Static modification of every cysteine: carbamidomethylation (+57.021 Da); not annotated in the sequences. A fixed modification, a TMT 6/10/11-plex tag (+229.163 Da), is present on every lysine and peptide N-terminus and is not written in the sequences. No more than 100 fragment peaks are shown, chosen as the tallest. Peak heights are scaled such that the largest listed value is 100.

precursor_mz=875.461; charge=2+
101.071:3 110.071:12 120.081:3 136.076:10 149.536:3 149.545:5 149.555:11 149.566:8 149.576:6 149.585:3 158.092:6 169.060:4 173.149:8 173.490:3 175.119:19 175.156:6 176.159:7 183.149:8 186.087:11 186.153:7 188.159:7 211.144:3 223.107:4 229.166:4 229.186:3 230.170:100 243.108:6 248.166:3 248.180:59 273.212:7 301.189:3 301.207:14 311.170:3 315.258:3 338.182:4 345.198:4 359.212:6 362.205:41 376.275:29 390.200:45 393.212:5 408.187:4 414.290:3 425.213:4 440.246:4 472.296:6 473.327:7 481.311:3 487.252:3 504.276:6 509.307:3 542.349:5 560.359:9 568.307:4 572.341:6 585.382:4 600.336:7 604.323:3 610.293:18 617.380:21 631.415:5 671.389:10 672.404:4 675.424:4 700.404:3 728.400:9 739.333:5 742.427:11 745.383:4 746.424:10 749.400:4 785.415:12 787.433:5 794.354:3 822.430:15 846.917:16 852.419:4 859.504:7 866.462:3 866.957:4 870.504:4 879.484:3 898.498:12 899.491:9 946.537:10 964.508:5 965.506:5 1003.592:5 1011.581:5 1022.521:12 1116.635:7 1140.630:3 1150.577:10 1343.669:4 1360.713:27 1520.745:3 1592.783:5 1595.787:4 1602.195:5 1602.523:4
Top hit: CPIQGLIEGQSYR
Conf.: 0.99
Modified residues: only the fixed ones
Elemental formula: C73[13C]4H125N20[15N]O23S
Explained intensity: 44%
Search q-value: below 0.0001
Identified fragments: 101.071 -> immonium Q, 136.076 -> immonium Y, 158.092 -> y1-NH3, 175.119 -> y1, 230.170 -> intact tag, 338.182 -> y2, 362.205 -> a1, 390.200 -> b1, 408.187 -> y3-NH3, 425.213 -> y3, 487.252 -> b2, 509.307 -> internal PIQGL, 572.341 -> a3, 600.336 -> b3, 610.293 -> y5, 700.404 -> a4, 728.400 -> b4, 739.333 -> y6, 785.415 -> b5, 852.419 -> y7, 866.462 -> p-H2O++, 866.957 -> p-H2O++ isotope, 870.504 -> a6, 898.498 -> b6, 965.506 -> y8, 1011.581 -> b7, 1022.521 -> y9, 1140.630 -> b8, 1150.577 -> y10, 1360.713 -> y12

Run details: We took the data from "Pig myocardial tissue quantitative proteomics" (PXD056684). Species sampled: Sus scrofa domesticus. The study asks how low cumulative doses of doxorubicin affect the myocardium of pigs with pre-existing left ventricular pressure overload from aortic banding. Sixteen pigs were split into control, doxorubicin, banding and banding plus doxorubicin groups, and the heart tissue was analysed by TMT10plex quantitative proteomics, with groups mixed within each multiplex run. Conditions of this sample: strain: Large White; material: myocardial tissue. Digestion of the proteins employed trypsin. Instrument: Orbitrap Fusion, HCD.